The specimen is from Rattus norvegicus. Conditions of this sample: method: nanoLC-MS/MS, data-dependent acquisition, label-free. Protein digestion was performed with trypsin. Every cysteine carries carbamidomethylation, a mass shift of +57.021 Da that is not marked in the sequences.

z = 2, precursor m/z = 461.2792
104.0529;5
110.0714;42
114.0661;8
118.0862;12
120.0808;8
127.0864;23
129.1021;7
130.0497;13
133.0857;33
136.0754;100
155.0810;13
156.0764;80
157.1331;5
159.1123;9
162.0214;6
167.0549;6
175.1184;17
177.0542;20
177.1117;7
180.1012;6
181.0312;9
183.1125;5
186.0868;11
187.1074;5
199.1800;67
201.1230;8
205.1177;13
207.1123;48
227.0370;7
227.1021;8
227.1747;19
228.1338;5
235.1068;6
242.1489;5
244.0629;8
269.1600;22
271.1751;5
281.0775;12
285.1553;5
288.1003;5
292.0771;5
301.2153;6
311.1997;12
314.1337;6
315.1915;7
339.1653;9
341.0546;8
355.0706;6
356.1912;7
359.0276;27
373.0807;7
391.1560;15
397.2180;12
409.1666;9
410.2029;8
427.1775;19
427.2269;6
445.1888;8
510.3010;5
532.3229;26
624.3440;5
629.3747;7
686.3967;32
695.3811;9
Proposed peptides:
1. LLANLGALH | 0.99
Mods: none
Formula: C42H72N12O11
Calculated monoisotopic mass: 920.5444 Da
Error: -0.5 ppm
Bond coverage: 6 of 8
Protein: RCG44999 (Lrg1, A6KQZ8)
Position in protein: 176-184
Species: Rattus norvegicus
Termini: one end was not made by the enzyme
Residues whose order the peaks leave open: G6-A7
Explained peaks: 110.0714: imm H, 156.0764: y1, 199.1800: a2, 227.1747: b2, 242.1489: int(LGA), 269.1600: y2, 285.1553: int(NLG), 356.1912: int(ANLG), 397.2180: y4, 510.3010: y5, 624.3440: y6, 695.3811: y7